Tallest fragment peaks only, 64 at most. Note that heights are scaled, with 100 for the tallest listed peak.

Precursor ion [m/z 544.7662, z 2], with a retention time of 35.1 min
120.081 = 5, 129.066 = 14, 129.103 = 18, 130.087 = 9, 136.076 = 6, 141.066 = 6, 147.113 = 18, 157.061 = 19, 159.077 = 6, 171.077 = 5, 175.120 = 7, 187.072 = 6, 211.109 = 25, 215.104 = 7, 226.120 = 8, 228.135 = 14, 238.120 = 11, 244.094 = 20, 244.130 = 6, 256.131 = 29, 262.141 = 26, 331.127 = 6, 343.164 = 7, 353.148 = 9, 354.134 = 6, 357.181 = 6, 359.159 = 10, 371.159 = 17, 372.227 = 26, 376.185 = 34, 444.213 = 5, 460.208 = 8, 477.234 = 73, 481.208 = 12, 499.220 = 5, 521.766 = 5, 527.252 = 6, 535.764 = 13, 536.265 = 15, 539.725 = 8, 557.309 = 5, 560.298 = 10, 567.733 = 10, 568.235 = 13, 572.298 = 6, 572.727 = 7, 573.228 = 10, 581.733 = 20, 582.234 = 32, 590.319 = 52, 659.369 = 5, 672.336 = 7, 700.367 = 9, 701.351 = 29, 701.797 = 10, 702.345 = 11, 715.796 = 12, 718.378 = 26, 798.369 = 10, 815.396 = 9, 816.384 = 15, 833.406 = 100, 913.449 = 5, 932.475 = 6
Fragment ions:
- a(1), 129.066
- y(1)-H2O, 129.103
- y(1)-NH3, 130.087
- y(1), 147.113
- b(1), 157.061
- int VD, 215.104
- a(2), 228.135
- b(2)-H2O, 238.120
- int DQ, 244.094
- y(2)-H2O, 244.130
- b(2), 256.131
- y(2), 262.141
- int TND, 331.127
- a(3), 343.164
- b(3)-H2O, 353.148
- b(3)-NH3, 354.134
- int DQL, 357.181
- y(3)-NH3, 359.159
- b(3), 371.159
- y(3), 376.185
- int LTND, 444.213
- y(4)-NH3, 460.208
- y(4), 477.234
- b(4)-H2O, 481.208
- b(4), 499.220
- parent-H2O(2+), 535.764
- parent-H2O(2+) isotope, 536.265
- y(5), 590.319
- y(6)-H2O, 700.367
- y(6)-NH3, 701.351
- y(6), 718.378
- y(7)-H2O, 815.396
- y(7)-NH3, 816.384
- y(7), 833.406
- y(8), 932.475
First choice: [Formyl]-QVDQLTNDK
ID confidence: 90%
Modified residues: formylation on the N-terminus
Error: +3.0 ppm
Bond coverage: 8 of 8
Precursor neutral mass: 1087.518 Da
Residues the ladder does not order: none

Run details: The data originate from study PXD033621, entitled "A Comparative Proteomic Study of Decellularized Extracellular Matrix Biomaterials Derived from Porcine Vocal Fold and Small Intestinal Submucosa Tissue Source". Material from Sus scrofa was analysed. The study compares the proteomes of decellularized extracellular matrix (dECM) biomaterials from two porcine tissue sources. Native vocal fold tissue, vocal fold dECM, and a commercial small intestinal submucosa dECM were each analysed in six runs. Sample conditions: material: vocal fold; treatment: decellularized. Digestion: trypsin. Data were collected on Orbitrap Fusion.